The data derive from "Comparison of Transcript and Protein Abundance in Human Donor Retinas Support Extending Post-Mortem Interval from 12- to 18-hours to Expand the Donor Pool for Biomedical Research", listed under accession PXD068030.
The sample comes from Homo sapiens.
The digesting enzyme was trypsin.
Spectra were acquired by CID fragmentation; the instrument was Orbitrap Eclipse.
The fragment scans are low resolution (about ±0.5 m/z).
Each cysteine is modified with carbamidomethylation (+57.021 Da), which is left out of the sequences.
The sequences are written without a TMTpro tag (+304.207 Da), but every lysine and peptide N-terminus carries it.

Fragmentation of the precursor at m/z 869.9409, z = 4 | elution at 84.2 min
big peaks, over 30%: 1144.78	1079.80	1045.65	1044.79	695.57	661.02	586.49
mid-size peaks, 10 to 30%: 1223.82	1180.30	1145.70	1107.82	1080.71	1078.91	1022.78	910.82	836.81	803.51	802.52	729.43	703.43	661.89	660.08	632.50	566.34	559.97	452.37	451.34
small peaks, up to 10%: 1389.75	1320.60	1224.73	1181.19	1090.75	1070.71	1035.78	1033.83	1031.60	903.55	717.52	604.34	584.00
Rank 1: DLAVVTQSAEAPAEEDLLGPNCYYDK (high)
Mods: only the fixed ones; Calculated mass: 3475.7314 Da; Error: +0.9 ppm; Backbone bonds with an ion: 15 of 25; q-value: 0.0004; From protein: Protein LSM14 homolog B (LSM14B, Q9BX40); Protein positions: 289-314; Organism: Homo sapiens; Neutral mass: 3475.734 Da; Residues the ladder does not order: D1-A3, E10-A11, P12-L17, N21-Y23
Peak labels:
y15++ 1044.79
y8++ 661.02
b11++ 695.57
y17++ 1144.78
y7++ 632.50
b5+ 802.52
b4+ 703.43
b8++ 559.97
y18++ 1180.30
y2+ 566.34
y3+ 729.43
b17++ 1022.78
y1+ 451.34
b5+ 13C 803.51
y19++ 1223.82
b19++ 1107.82
b6+ 903.55
y8+ 1320.60
y9++ 717.52
b7+ 1031.60
b11+ 1389.75
y6++ 584.00
a8+ 1090.75
b3+ 604.34